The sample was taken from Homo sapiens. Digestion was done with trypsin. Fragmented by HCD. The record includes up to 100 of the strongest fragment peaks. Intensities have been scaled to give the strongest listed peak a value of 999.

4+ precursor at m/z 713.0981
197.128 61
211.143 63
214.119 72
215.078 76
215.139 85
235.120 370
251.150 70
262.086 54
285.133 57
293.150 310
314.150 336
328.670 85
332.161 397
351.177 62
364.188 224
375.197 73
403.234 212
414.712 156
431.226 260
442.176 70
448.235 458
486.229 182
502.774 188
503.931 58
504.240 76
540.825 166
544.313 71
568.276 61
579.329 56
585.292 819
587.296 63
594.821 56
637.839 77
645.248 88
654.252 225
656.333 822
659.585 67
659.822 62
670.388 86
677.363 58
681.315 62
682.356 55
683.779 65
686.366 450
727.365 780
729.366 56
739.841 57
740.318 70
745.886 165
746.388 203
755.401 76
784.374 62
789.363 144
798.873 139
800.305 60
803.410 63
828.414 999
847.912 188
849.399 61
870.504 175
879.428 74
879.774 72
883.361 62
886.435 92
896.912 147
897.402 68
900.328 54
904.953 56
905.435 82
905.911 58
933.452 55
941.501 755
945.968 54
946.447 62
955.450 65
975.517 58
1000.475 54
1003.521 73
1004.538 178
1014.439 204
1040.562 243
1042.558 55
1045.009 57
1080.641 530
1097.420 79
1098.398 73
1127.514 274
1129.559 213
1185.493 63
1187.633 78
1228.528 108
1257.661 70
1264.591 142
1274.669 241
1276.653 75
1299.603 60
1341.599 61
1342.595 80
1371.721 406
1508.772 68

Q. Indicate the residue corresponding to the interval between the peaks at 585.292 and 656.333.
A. The peaks are 71.041 apart, matching alanine (A) with residue mass 71.037.

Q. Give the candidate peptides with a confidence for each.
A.
  [+43.0058]-GNPGSHFC[+57.0215]GGTLIHPSFVLTAAHC[+57.0215]LR, very strong

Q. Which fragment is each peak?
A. 448.235 = y3+ +C[+57.0215]LR, 585.292 = y4+ +H, 293.150 = y4++, 656.333 = y5+ +A, 328.670 = y5++, 727.365 = y6+ +A, 364.188 = y6++, 828.414 = y7+ +T, 414.712 = y7++, 941.501 = y8+ +L, 1040.562 = y9+ +V, 1187.633 = y10+ +F, 1274.669 = y11+ +S, 637.839 = y11++, 1371.721 = y12+ +P, 686.366 = y12++, 1508.772 = y13+ +H, 975.517 = y18++, 659.585 = y24++++, 215.078 = b2+ +[+43.0058]-GN, 740.318 = b7+, 900.328 = b8+ +C[+57.0215], 1228.528 = b12+, 1341.599 = b13+ +I, 739.841 = b14++ +H, 568.276 = y4-NH3+, 1257.661 = y11-NH3+, 677.363 = y12-H2O++, 745.886 = y13-H2O++, 746.388 = y13-NH3++, 1097.420 = b11-H2O+, 1098.398 = b11-NH3+, 896.912 = b17-NH3++, 946.447 = b18-NH3++, 197.128 = int. TL-H2O, 215.139 = int. TL, 235.120 = int. HP, 251.150 = int. IH, 285.133 = int. HF, 314.150 = int. PSF-H2O, 332.161 = int. PSF, 431.226 = int. PSFV, 544.313 = int. PSFVL, 1342.595 = b13+ isotope